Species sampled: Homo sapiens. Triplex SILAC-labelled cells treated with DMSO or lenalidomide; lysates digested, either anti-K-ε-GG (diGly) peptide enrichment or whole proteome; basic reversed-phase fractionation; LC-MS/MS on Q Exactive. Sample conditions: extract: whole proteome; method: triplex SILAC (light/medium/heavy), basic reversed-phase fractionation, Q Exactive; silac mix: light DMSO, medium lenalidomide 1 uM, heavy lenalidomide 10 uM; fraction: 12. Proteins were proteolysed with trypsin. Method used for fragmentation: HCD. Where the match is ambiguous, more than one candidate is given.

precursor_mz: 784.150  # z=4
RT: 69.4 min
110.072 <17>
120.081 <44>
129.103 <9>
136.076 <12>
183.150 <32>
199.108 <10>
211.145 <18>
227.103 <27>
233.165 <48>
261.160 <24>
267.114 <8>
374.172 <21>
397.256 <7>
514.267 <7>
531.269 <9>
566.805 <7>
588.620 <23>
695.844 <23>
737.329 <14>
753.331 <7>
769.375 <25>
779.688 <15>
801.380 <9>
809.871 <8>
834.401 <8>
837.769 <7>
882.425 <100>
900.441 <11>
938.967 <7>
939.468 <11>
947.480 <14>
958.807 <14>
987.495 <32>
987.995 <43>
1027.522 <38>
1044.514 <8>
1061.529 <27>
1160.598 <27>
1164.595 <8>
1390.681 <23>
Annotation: {"y3": 397.256, "y8": 1027.522, "y8++": 514.267, "y11": 1390.681, "y11++": 695.844, "y12++": 769.375, "y14++": 882.425, "y14+++": 588.620, "y15++": 938.967, "y16++": 987.495, "b2": 261.160, "b8": 947.480, "b9": 1061.529, "b9++": 531.269, "b10": 1160.598, "b24+++": 958.807, "y1-H2O": 129.103, "b7-H2O": 801.380, "a2": 233.165, "internal PL-CO": 183.150, "internal PE-CO": 199.108, "internal PL": 211.145, "internal PE": 227.103, "internal PEF": 374.172, "internal PEFPEH": 737.329, "immonium H": 110.072, "immonium F": 120.081, "y15++ isotope": 939.468, "y16++ isotope": 987.995}
ID: LFSEVENKNVPLPEFPEHPFQEEHLK
ID confidence: good, 90%
Modified residues: none | Chemical formula: C145H213N35O43 | Calculated monoisotopic mass: 3132.5557 Da | Cleavages seen: 11 of 25 | Protein's organism: Homo sapiens